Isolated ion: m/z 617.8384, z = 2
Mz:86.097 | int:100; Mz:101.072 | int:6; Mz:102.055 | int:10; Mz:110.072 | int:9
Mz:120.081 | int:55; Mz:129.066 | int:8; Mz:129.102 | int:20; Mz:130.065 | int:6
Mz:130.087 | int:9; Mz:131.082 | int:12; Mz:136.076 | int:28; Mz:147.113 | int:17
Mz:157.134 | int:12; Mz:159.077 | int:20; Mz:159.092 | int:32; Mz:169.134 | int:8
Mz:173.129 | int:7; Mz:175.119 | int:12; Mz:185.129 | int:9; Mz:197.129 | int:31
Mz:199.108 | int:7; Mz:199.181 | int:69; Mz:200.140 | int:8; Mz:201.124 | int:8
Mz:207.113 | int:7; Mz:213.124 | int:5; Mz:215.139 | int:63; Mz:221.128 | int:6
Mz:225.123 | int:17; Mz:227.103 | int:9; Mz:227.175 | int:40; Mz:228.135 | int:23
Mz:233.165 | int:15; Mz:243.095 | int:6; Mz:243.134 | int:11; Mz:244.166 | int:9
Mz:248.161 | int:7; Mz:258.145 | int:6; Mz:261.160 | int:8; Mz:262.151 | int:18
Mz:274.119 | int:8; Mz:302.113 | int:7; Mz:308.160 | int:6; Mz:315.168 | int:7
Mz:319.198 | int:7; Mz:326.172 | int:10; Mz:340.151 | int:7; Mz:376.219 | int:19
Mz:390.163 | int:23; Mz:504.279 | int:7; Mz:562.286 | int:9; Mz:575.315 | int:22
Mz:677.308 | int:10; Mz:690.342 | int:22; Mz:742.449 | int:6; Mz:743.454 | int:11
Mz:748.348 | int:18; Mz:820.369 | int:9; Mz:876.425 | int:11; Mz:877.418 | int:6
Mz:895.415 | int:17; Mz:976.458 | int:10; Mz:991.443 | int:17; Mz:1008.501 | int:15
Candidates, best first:
1. LILFADADGATK (99%)
Mods: none | Calculated monoisotopic mass: 1233.6605 Da | Mass error: +1.4 ppm | Share of listed intensity explained: 40% | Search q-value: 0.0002 | From protein: dolichyl-phosphate beta-glucosyltransferase (algn-5, Q8WSL9) | Protein positions: 172-183 | Species: Caenorhabditis elegans | Neutral mass: 1233.662 Da | Residues whose order the peaks leave open: A7-D8
Matched peaks: 86.10 -> immonium L/I, 199.18 -> a2, 120.08 -> immonium F, 227.18 -> b2, 129.10 -> y1-18, 376.22 -> y4, 748.35 -> y8, 147.11 -> y1, 895.42 -> y9, 1008.50 -> y10, 677.31 -> y7, 562.29 -> y6, 130.09 -> y1-17, 319.20 -> y3, 248.16 -> y2

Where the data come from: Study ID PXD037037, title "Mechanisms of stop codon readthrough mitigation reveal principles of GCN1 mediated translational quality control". The study covers Caenorhabditis elegans and Homo sapiens. Protease used: trypsin. The peptide ions were fragmented by HCD; the mass spectrometer was Q Exactive HF.